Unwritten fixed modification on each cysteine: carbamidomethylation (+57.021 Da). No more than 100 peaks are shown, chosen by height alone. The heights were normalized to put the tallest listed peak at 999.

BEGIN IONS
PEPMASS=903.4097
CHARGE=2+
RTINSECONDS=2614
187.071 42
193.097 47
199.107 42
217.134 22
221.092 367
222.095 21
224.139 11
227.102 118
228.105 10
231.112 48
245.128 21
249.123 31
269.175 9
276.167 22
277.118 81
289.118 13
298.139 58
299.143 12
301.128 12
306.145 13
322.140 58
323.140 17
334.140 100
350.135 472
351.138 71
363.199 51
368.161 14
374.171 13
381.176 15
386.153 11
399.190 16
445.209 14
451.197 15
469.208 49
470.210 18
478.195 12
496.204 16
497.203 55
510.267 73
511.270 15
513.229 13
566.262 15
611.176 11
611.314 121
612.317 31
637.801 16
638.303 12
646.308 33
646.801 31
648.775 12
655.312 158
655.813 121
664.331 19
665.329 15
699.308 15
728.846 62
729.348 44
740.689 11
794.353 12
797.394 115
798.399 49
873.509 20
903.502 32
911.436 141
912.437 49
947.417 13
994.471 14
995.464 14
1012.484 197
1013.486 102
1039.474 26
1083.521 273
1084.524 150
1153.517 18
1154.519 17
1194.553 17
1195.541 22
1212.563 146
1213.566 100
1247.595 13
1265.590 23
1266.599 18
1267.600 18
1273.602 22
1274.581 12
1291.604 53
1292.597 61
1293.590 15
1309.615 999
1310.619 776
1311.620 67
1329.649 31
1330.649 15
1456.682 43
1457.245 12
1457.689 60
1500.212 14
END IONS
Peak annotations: y2 +TR (276.167), y3 +S (363.199), y4 +F (510.267), y5 +T (611.314), y6 +W (797.394), y7 +N (911.436), y8 +T (1012.484), y9 +A (1083.521), y10 +E (1212.563), y11 +P (1309.615), y11++ (655.312), y12 +F (1456.682), y12++ (728.846), b2 +YG (221.092), b3 +E (350.135), b4 +F (497.203), y8-H2O (994.471), y10-H2O (1194.553), y10-NH3 (1195.541), y11-H2O (1291.604), y11-NH3 (1292.597), y11-H2O++ (646.308), y11-NH3++ (646.801), a2 (193.097), a3 (322.140), a4 (469.208), internal GE (187.071), internal PE-CO (199.107), internal FP-CO (217.134), internal PE (227.102), internal TF-H2O (231.112), internal FP (245.128), internal TF (249.123), internal EF (277.118), internal PEA (298.139), internal NW (301.128), internal GEF (334.140), internal EFP (374.171), internal PEAT (399.190), internal FPEA (445.209), internal PEATN (513.229), internal PEATNW (699.308), b2 isotope (222.095), internal PE isotope (228.105), internal PEA isotope (299.143), a3 isotope (323.140), b3 isotope (351.138), a4 isotope (470.210), y4 isotope (511.270), y5 isotope (612.317), y11++ isotope (655.813), y12++ isotope (729.348), y6 isotope (798.399), y7 isotope (912.437), y8 isotope (1013.486), y9 isotope (1084.524), y10 isotope (1213.566), y11-NH3 isotope (1293.590), y11 isotope (1310.619), y11 2nd isotope (1311.620), y12 isotope (1457.689)
Ranked matches:
1. YGEFPEATNWTFSTR (very high)
Formula: C83H112N20O26 | Calculated mass: 1804.8057 Da | Matched intensity: 91% | Backbone bonds with an ion: 12 of 14 | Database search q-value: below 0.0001 | From protein: Protein transport protein SEC31 (CTHT_0002660, G0RZE3) | Taxon: Chaetomium thermophilum | Neutral mass: 1804.805 Da | Residues the ladder does not order: Y1-G2, T14-R15

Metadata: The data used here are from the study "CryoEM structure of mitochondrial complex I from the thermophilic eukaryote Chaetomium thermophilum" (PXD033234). In terms of species, the sample is from Thermochaetoides thermophila. Purified complex I reduced with TCEP, alkylated with IAA, digested on S-Trap, C18 desalted; nanoLC on 50 cm C18 column, 45 min gradient, Orbitrap Fusion Lumos data-dependent HCD. Sample conditions: material: purified mitochondrial complex I. Digestion of the proteins employed trypsin. How were the spectra acquired? On Orbitrap Fusion Lumos, using HCD.